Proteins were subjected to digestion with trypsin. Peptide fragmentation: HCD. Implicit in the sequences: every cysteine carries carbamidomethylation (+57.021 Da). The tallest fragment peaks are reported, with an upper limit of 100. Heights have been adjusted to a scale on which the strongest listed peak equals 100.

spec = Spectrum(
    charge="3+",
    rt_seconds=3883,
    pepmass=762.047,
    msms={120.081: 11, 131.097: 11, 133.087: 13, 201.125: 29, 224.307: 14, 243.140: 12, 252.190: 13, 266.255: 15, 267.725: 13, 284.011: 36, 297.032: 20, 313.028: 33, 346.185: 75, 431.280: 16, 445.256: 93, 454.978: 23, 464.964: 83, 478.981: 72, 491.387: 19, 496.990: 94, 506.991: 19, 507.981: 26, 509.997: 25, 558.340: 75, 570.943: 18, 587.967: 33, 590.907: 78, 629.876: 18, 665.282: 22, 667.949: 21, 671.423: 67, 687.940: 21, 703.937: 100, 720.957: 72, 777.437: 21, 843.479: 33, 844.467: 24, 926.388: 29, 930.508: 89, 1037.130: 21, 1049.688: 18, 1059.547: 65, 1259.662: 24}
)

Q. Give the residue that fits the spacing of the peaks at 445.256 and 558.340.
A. Taking the difference yields 113.084, in agreement with leucine or isoleucine (L/I), residue mass 113.084.

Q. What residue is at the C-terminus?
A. R, that is, arginine.

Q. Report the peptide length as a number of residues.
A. Length: 21 residues.

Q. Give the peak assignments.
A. y4 (445.256), y9 (930.508), y3 (346.185), y5 (558.340), y6 (671.423), y10 (1059.547), y8 (843.479), b8 (926.388), y12 (1259.662), b6 (665.282), Imm-F (120.081)

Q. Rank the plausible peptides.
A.
  VSAEDYFNVSLESGDLLVNGR: 99%

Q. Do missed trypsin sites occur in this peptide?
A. There are none.

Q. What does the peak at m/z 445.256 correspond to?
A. mz=445.256; ion=y4; description=the last 4 residues (VNGR), charge 1+